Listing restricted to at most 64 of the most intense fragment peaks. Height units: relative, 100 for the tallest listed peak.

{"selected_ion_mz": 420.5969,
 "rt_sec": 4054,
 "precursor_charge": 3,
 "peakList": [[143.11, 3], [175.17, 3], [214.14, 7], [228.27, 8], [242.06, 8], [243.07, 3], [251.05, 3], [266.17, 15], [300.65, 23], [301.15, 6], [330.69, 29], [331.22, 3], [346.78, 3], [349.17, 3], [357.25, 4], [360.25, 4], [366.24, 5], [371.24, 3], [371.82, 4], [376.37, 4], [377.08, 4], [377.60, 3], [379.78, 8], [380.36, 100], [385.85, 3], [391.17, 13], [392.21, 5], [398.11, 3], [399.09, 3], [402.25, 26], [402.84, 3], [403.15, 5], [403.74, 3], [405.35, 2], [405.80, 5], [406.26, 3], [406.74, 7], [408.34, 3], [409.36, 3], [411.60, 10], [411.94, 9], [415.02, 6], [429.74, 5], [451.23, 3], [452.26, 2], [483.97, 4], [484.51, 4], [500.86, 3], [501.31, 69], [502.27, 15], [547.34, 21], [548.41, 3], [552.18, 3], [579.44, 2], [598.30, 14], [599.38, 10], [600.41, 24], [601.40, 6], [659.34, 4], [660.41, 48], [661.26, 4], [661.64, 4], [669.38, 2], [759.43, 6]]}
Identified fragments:
y1: 175.17
y3: 402.25
y4: 501.31
y5: 600.41
y5(2+): 300.65
y6(2+): 357.25
y7(2+): 385.85
b4: 547.34
b5: 660.41
b5(2+): 330.69
b6: 759.43
b6(2+): 380.36
y4 isotope: 502.27
b4 isotope: 548.41
y5 isotope: 601.40
b5 isotope: 661.26
Leading candidate: (+304.21)-AGGGLVVNLR
Est. probability: 0.99
Alternative assignments: n/a
Molecular formula: C49[13C]7H99N15[15N]2O15 | Error: +0.5 ppm | Matched intensity: 61% | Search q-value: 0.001 | Neutral mass: 1258.769 Da | Residues whose order the peaks leave open: A1-G3, N8-L9

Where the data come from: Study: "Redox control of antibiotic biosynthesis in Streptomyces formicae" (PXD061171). Sample species: Streptomyces formicae. Recorded for this sample: material: whole-cell biomass; medium: SFM agar; time: 5 days growth. Enzyme used for proteolysis: trypsin. The spectra come from Orbitrap Eclipse, and fragmentation was by CID. Low-resolution MS/MS; allow 0.5 m/z on fragment masses.